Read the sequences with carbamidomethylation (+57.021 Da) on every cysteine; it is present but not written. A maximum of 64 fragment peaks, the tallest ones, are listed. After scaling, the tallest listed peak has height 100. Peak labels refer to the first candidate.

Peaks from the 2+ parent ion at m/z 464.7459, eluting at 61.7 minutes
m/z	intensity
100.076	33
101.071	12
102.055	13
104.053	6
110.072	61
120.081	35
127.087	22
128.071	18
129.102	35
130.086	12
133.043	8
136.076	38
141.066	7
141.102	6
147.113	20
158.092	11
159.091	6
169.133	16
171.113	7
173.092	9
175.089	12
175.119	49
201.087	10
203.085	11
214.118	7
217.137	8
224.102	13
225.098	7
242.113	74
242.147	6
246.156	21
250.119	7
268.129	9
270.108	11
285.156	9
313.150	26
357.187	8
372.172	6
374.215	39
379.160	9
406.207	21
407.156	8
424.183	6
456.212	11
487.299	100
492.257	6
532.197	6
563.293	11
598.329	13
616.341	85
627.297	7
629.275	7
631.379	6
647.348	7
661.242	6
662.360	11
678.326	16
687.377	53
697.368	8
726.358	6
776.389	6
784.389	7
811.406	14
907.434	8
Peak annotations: 175.12 = y1; 246.16 = y2; 374.22 = y3; 487.30 = y4; 616.34 = y5; 687.38 = y6; 128.07 = b1; 242.11 = b2; 313.15 = b3; 158.09 = y1-NH3; 357.19 = y3-NH3; 598.33 = y5-H2O; 784.39 = y7-NH3; 224.10 = b2-H2O; 424.18 = b4-H2O; 100.08 = a1; 214.12 = a2; 285.16 = a3; 173.09 = internal AE-CO; 201.09 = internal AE; 101.07 = imm. Q; 102.06 = imm. E
Proposed peptides:
1. [Formyl]-VNAELQAR (confidence 0.90)
Mods: formylation on the N-terminus
Molecular formula: C38H65N13O14
Precursor error: -0.2 ppm
Explained intensity: 54%
Bond coverage: 7 of 7
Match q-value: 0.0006
Observed mass: 927.477 Da

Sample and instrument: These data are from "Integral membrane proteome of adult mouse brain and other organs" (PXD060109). The sample is from Mus musculus. Sample details: genotype: wild type; material: kidney; extract: integral membrane fraction (carbonate-extracted); time: adult. The digestion used trypsin.